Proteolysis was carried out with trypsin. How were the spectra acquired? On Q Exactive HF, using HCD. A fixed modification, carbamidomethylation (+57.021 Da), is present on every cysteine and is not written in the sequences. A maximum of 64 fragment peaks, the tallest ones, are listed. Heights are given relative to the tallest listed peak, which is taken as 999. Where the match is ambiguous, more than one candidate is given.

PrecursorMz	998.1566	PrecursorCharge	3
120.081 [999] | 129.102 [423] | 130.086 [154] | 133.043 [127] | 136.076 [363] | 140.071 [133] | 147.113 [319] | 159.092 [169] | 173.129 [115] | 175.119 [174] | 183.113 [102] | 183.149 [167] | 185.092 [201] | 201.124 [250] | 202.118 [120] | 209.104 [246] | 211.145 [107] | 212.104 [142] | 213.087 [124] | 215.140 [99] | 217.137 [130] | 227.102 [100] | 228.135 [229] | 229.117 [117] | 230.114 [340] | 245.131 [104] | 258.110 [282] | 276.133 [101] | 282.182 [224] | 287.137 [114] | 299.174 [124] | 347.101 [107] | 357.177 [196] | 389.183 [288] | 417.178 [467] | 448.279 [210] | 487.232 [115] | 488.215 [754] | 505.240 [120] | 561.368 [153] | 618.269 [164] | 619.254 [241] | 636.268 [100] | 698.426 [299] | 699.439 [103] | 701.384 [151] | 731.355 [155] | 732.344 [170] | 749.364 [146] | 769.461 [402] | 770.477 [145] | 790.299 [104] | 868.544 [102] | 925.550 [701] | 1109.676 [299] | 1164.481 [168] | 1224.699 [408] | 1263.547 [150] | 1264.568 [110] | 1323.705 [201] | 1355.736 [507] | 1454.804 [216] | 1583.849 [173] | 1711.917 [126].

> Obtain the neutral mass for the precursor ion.
2991.448 Da, from (m/z − 1.00728) × 3.

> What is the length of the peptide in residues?
Residues: 28.

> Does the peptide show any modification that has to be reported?
No modification to report.

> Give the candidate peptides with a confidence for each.
1. QTGFAMLCEGSVQEVMDLAGVAHLSTIK (confident)

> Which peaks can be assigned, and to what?
imm F (120.081), y1-H2O (129.102), y1-NH3 (130.086), imm C(cam) (133.043), y1 (147.113), internal LS-CO (173.129), internal LS-H2O (183.113), internal LS (201.124), a2 (202.118), internal AH (209.104), b2-H2O (212.104), b2-NH3 (213.087), internal TI (215.140), internal ML-CO (217.137), internal VQ (228.135), internal EV (229.117), b2 (230.114), internal ML (245.131), internal QE (258.110), internal GFA (276.133), b3 (287.137), internal AGVA (299.174), internal CEG (347.101), internal VQE (357.177), b4-NH3 (417.178), y4 (448.279), b5-H2O (487.232), b5-NH3 (488.215), b5 (505.240), y5 (561.368), b6-H2O (618.269), b6-NH3 (619.254), y6 (698.426), b7-H2O (731.355), b7-NH3 (732.344), b7 (749.364), y7 (769.461), y9 (925.550), y11 (1109.676), b11-H2O (1164.481), y12 (1224.699), b12-H2O (1263.547), b24-NH3++ (1264.568), y13 (1355.736), y14 (1454.804), y15 (1583.849), y16 (1711.917)

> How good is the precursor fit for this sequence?
Calculation gives m/z 998.1574, hence an error of -0.8 ppm.

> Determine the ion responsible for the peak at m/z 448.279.
m/z 448.279, ion y4, the last 4 residues (STIK), charge 1+.

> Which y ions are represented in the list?
y1, y4, y5, y6, y7, y9, y11, y12, y13, y14, y15 and y16.